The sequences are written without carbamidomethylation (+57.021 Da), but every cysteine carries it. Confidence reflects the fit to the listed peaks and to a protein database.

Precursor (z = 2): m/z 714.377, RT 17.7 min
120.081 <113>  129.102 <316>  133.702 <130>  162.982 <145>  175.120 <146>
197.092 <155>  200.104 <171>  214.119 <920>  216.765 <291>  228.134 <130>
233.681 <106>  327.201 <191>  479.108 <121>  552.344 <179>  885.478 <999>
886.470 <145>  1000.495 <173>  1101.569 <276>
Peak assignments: 175.12: y_1 +R, 885.48: y_7, 1000.50: y_8 +D, 1101.57: y_9 +T, 214.12: b_2 +VN, 327.20: b_3 +I, 197.09: b_2-NH3, 228.13: int(NI)
Peptide: VNITDPEELNKR
Confidence: good
Modifications: none
Molecular formula: C60H102N18O22
Intensity explained: 64%
Bond coverage: 5 of 11
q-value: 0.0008
Source protein: Tr-type G domain-containing protein (H312_02492, A0A059EYL3)
Protein's organism: Anncaliia algerae
Observed mass: 1426.739 Da

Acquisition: This one is from Anncaliia algerae. Proteolysis was carried out with trypsin. The fragmentation method was HCD, and the measurements were made on Q Exactive HF.